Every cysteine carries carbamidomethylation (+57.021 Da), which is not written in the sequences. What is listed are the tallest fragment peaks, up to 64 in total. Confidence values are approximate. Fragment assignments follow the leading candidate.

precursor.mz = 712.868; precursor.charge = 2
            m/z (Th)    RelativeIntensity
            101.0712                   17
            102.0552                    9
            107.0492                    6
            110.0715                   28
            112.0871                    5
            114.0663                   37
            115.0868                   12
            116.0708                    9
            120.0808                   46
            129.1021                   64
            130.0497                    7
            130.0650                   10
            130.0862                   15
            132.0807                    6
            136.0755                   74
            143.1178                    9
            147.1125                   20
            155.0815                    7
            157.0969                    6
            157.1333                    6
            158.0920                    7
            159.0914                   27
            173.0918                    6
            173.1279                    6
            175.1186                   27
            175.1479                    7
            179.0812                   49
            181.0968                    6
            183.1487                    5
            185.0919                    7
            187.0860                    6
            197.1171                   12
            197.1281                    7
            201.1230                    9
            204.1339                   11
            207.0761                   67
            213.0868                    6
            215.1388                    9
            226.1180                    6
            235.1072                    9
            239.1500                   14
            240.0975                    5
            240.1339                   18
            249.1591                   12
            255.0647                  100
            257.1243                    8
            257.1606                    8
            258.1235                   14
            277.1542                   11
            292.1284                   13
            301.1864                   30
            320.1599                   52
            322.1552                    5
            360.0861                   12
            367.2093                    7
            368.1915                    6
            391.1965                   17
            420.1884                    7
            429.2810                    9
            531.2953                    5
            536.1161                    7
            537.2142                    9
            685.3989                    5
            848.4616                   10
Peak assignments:
101.0712 imm. Q
129.1021 y1-H2O
130.0862 y1-NH3
136.0755 imm. Y
147.1125 y1
159.0914 imm. W
179.0812 a1
204.1339 y2
207.0761 b1
301.1864 y3
320.1599 b2
391.1965 b3
420.1884 internal YQQ
429.2810 y4
685.3989 y6
848.4616 y7
ID: (+43.01)-YIAWYQQKPGK
Confidence: 45%
Next best: (+43.01)-YLAWYQQKPGK - 45%
The I/L forms fit the peaks equally well.
Observed mass: 1423.721 Da

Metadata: Sample organism: Rattus norvegicus. Conditions of this sample: method: nanoLC-MS/MS, data-dependent acquisition, label-free. Enzymatic digestion was performed using trypsin.